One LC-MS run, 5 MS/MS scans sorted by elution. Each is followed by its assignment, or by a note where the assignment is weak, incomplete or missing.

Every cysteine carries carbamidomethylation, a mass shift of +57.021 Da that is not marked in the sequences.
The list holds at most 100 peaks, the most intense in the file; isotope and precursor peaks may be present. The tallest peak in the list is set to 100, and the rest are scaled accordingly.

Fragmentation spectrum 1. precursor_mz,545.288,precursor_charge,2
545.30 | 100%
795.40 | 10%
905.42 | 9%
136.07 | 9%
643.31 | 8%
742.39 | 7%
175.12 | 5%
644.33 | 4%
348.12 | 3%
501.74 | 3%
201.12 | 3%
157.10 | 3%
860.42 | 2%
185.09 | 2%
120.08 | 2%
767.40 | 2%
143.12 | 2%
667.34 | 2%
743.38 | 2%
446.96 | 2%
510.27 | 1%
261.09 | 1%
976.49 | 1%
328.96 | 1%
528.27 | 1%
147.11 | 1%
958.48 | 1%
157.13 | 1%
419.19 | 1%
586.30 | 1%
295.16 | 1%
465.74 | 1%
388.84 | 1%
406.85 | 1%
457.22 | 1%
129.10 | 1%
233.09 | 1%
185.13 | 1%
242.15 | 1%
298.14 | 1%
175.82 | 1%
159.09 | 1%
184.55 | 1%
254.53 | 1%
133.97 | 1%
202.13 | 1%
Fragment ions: {"295.16": "y2 +YL", "976.49": "y8", "185.13": "b2 +LA", "667.34": "b6", "795.40": "b7 +Q", "958.48": "b8 +Y", "157.13": "a2", "136.07": "Y immonium"}
Interpretation: LADRPNQYL
Match probability: 60%
Runners-up: something unlisted (confidence 40%)

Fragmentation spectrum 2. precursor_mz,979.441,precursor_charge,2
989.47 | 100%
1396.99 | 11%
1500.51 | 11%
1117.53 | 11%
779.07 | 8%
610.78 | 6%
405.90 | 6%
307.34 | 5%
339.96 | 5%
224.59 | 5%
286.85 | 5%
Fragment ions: -
Interpretation: none found

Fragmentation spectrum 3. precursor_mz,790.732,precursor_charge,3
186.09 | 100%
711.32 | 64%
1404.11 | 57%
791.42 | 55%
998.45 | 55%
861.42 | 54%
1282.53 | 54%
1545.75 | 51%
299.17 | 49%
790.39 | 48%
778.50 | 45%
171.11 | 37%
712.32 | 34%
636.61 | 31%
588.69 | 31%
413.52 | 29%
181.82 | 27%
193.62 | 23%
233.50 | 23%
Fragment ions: {"861.42": "y8", "998.45": "y9 +H", "171.11": "b2 +VA", "299.17": "b3 +Q"}
Interpretation: VAQSLNNVFATNIHQASQNADK
Match probability: 60%
Runners-up: something unlisted (confidence 40%)

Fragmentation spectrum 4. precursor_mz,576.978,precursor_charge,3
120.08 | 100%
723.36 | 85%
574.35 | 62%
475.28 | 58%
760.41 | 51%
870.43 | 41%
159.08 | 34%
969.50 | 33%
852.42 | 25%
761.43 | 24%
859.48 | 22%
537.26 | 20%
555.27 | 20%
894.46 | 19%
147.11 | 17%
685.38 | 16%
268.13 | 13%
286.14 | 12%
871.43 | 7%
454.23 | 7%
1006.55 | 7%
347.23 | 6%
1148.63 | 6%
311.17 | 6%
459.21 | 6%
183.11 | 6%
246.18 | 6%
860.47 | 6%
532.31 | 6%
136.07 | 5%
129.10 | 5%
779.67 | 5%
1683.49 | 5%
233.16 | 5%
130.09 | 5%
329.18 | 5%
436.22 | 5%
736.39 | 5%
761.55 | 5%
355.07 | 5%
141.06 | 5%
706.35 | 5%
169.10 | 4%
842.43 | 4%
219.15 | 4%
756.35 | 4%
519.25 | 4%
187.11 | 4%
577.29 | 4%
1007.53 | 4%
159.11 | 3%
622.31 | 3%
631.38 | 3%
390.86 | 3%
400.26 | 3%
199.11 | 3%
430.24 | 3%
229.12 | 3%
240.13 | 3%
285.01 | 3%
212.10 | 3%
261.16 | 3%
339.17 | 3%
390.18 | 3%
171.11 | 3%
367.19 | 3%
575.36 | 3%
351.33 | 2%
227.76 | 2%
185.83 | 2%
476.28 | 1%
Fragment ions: -
Interpretation: no reliable match

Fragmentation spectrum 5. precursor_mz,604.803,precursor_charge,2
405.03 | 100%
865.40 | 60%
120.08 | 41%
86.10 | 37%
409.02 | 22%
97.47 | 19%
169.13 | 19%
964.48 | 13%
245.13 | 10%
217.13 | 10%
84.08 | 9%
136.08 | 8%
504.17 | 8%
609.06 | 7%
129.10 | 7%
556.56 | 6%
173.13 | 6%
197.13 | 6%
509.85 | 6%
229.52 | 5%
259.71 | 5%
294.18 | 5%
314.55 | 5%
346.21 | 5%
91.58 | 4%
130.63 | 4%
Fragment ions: {"294.18": "y2 +FK", "865.40": "y7", "964.48": "y8 +V", "245.13": "b2 +FP", "129.10": "y1-H2O", "217.13": "a2", "84.08": "K-NH3 immonium", "120.08": "F immonium", "136.08": "Y immonium"}
Interpretation: FPVGTYSYFK
Match probability: 65%
Runners-up: something unlisted (confidence 35%)

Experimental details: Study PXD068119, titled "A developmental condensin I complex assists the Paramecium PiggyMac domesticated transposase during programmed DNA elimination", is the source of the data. Derived from Paramecium tetraurelia. The study asks how the Paramecium PiggyMac (Pgm) domesticated transposase and its PgmL partners are targeted during programmed DNA elimination. Proximity labelling proteomes of Pgm and PgmL4a revealed condensin I subunits, and immunoprecipitations of a developmental condensin tested its physical links to the cleavage machinery. The peptides come from proteins digested with trypsin. Source instrument: timsTOF Pro 2.